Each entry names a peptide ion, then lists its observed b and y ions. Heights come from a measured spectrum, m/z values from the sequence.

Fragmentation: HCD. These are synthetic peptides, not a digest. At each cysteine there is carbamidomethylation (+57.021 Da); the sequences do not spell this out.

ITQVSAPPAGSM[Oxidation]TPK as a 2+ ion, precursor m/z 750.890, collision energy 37
147.113 0.03 = y1
215.139 0.06 = b2
244.166 0.09 = y2
343.198 0.16 = b3
345.213 0.04 = y3
402.700 0.06 = y8^2
442.266 0.06 = b4
451.226 0.18 = y9^2
636.302 0.08 = y6
707.339 0.07 = y7
804.392 0.18 = y8
901.445 1.00 = y9
972.482 0.12 = y10
1059.514 0.20 = y11
1158.582 0.05 = y12

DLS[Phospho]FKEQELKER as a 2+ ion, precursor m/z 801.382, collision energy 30
175.119 0.21 = y1
229.118 0.06 = b2
304.162 0.12 = y2
432.257 0.08 = y3
530.293 0.08 = y8^2
545.341 0.12 = y4
603.828 0.66 = y9^2
674.383 0.06 = y5
687.327 0.20 = y10^2
743.869 1.00 = y11^2
802.442 0.19 = y6
931.484 0.45 = y7
1059.579 0.22 = y8
1206.648 0.15 = y9

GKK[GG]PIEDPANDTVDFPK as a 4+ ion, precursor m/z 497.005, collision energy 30
147.113 0.13 = y1
186.124 0.14 = b2
244.166 1.00 = y2
263.161 0.03 = b4^2
303.168 0.07 = y5^2
319.703 0.07 = b5^2
353.692 0.03 = y6^2
384.224 0.07 = b6^2
391.234 0.37 = y3
427.214 0.03 = b11^3
428.262 0.30 = b3
441.738 0.43 = b7^2
490.264 0.36 = b8^2
506.261 0.93 = y4
525.314 0.05 = b4
525.783 0.39 = b9^2
552.272 0.07 = y10^2
582.804 0.20 = b10^2
605.329 0.95 = y5
638.398 0.13 = b5
640.318 0.24 = b11^2
690.841 0.13 = b12^2
706.377 0.28 = y6
767.441 0.12 = b6
821.404 0.13 = y7
882.468 0.26 = b7
935.447 0.09 = y8
1050.558 0.05 = b9

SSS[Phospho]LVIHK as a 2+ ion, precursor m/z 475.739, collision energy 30
147.113 0.51 = y1
175.071 0.53 = b2
248.666 0.02 = y4^2
284.172 0.93 = y2
305.208 0.05 = y5^2
342.070 0.12 = b3
388.707 0.14 = y6^2
397.256 0.76 = y3
432.223 0.11 = y7^2
455.154 0.04 = b4
496.324 0.84 = y4
554.222 0.14 = b5
609.408 1.00 = y5
776.407 0.35 = y6
804.365 0.07 = b7
863.439 0.02 = y7

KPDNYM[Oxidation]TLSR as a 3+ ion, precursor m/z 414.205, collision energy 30
175.119 0.24 = y1
226.155 0.10 = b2
262.151 0.68 = y2
341.182 0.05 = b3
375.235 0.53 = y3
455.225 0.35 = b4
476.283 1.00 = y4
618.288 0.64 = b5
623.318 0.08 = y5
765.324 0.04 = b6
866.371 0.02 = b7

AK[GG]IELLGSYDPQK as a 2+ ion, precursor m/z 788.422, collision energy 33
147.113 0.04 = y1
275.171 0.04 = y2
314.182 0.22 = b2
372.224 1.00 = y3
427.266 0.19 = b3
487.251 0.13 = y4
556.309 0.08 = b4
650.314 0.07 = y5
669.393 0.09 = b5
737.346 0.09 = y6
752.904 0.01 = y12^2
782.477 0.07 = b6
794.368 0.43 = y7
839.499 0.01 = b7
907.452 0.27 = y8
926.531 0.01 = b8
1020.536 0.21 = y9
1149.579 0.31 = y10
1204.621 0.01 = b10
1262.663 0.35 = y11

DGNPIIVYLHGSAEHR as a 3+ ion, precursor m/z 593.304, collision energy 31
173.056 0.12 = b2
175.119 0.07 = y1
287.099 0.17 = b3
312.178 0.14 = y2
384.151 0.04 = b4
397.189 0.20 = y7^2
453.731 0.07 = y8^2
512.258 0.01 = y4
535.262 0.21 = y9^2
584.797 0.39 = y10^2
599.290 0.05 = y5
641.339 0.81 = y11^2
656.311 0.40 = y6
697.881 0.31 = y12^2
746.407 1.00 = y13^2
793.370 0.34 = y7
803.428 0.03 = y14^2
906.454 0.15 = y8
1069.517 0.21 = y9
1168.586 0.09 = y10
1281.670 0.03 = y11